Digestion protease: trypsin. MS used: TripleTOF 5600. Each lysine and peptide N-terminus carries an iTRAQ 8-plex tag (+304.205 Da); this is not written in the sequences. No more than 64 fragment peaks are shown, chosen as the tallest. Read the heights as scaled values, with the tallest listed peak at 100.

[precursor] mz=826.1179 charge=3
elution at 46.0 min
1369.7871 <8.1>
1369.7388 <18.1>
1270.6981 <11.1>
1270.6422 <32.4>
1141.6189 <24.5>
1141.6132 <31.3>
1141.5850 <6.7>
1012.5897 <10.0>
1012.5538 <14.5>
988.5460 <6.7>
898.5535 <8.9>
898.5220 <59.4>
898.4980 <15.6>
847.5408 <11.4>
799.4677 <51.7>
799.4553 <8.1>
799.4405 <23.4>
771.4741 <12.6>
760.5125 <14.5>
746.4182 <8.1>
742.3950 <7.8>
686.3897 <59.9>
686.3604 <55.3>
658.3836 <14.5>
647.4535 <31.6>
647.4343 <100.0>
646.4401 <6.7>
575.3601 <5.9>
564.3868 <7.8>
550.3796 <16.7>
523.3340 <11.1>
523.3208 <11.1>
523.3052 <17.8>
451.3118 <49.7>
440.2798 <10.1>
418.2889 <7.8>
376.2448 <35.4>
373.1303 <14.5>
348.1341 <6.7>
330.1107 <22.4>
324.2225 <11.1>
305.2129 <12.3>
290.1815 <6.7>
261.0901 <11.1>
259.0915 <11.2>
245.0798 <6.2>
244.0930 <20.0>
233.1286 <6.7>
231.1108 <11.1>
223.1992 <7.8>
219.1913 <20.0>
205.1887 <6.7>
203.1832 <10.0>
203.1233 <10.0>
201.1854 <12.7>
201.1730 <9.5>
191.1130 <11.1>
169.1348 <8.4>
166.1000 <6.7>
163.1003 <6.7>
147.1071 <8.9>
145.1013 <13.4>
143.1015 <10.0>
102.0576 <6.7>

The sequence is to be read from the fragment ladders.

In neutral form, the 3+ precursor at m/z 826.1179 has a mass of 2475.332 Da.

The y ions, taken from the C-terminus, build up from water plus a proton (19.018):
y1 451.3118: +432.2940 = K(+304.21)
y2 550.3796: +99.0678 = V
y3 647.4343: +97.0547 = P
y4 760.5125: +113.0782 = L/I
y5 847.5408: +87.0283 = S
Last y ion to MH+: 1628.80 = a gap (residues unknown)

The b series is read from the N-terminus and starts from a proton (1.007):
b1 376.2448: +375.2375 = A with the terminal +304.21
b2 523.3208: +147.0760 = F
b3 686.3897: +163.0689 = Y
b4 799.4677: +113.0780 = L/I
b5 898.5220: +99.0543 = V
b7 1141.6189: +243.0969 = a gap that fits D + Q, or E + N, or G + W (order open)
b8 1270.6422: +129.0233 = E

Between the cleavages of b 1270.6422 and y 847.5408, by the precursor mass: 359.16 = a gap (residues unknown)

What the steps support is AFYLV<gap 243.0969>E<gap 359.16>SLPVK; they leave the rest open. L stands for leucine or isoleucine, which have the same mass.

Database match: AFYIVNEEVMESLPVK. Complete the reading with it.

243.0969 Da is NE, whose residues add up to 243.086.
359.16 Da is VME, whose residues add up to 359.151.
The peptide's calculated mass is 2475.354 Da.

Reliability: very high
Peak labels:
int(NE)	244.0930
int(EE)	259.0915
int(ME)	261.0901
intact tag	305.2129
y3^2+	324.2225
int(NEE)	373.1303
b1	376.2448
y1	451.3118
b2	523.3208
y2	550.3796
y3	647.4343
a3	658.3836
b3	686.3897
y4	760.5125
b4	799.4677
y5	847.5408
b5	898.5220
b6	1012.5897
b7	1141.6189
b8	1270.6422
b9	1369.7388